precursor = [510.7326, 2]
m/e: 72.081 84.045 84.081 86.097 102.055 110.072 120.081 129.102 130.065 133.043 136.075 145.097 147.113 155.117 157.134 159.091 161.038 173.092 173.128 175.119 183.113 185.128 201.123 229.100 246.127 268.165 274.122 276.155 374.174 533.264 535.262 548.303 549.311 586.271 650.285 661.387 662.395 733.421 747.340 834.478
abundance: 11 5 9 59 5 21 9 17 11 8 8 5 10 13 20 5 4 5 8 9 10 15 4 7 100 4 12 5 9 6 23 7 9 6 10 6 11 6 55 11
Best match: C[Carbamidomethyl]LPDGTW[Oxidation]R 65%
Neutral mass: 1019.451 Da
Fragment assignments: 246.127 = a2; 86.097 = L/I immonium; 747.340 = y6; 535.262 = y4; 274.122 = b2; 650.285 = y5; 175.119 = y1; 374.174 = y6^2; 133.043 = a1; 159.091 = W immonium

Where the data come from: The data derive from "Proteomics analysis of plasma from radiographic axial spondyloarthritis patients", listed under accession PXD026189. Sample source (organism): Homo sapiens. Proteolysis was carried out with trypsin. The instrument in this experiment was Q Exactive HF.